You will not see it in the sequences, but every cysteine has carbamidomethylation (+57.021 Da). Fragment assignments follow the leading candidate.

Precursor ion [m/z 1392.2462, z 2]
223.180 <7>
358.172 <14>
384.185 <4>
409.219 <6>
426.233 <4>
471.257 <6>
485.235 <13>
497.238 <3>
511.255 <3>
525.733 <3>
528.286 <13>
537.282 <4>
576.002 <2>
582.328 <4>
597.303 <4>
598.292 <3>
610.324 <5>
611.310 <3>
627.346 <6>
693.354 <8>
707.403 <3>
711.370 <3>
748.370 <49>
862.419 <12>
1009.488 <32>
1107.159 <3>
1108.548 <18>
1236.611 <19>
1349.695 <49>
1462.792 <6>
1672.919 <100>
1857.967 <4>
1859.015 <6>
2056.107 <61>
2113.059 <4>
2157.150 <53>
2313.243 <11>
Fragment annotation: y3 = 409.219 | y5 = 537.282 | y7 = 748.370 | y8 = 862.419 | y9 = 1009.488 | y10 = 1108.548 | y11 = 1236.611 | y12 = 1349.695 | y13 = 1462.792 | y15 = 1672.919 | y19 = 2056.107 | y20 = 2157.150 | y22 = 2313.243 | b5 = 471.257 | b6 = 528.286 | b7 = 627.346 | b6-NH3 = 511.255 | b7-NH3 = 610.324 | b8-NH3 = 711.370 | internal-SGNV = 358.172
Best hit: ISGNVGVTPTGQPLILQVFNPNGAAYR, 0.99
Calculated mass: 2782.4766 Da | Precursor mass error: +0.4 ppm | Intensity explained: 86% | Cleavages seen: 14 of 26 | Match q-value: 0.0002 | Neutral mass: 2782.478 Da | Order not shown by the fragments: I1-V5, P9-Q12, P13-L14, P21-N22, G23-A24, A25-R27

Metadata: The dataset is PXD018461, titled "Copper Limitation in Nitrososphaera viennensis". Species: Nitrososphaera viennensis EN76. Sample details: strain: EN76; material: cells; treatment: copper limitation (TETA chelator); time: 13 days; extract: TRIzol protein extract. The digest was prepared with trypsin. Spectra were acquired on Q Exactive Plus. Multiply charged fragments may be listed at their singly charged m/z, since the data were charge-deconvoluted.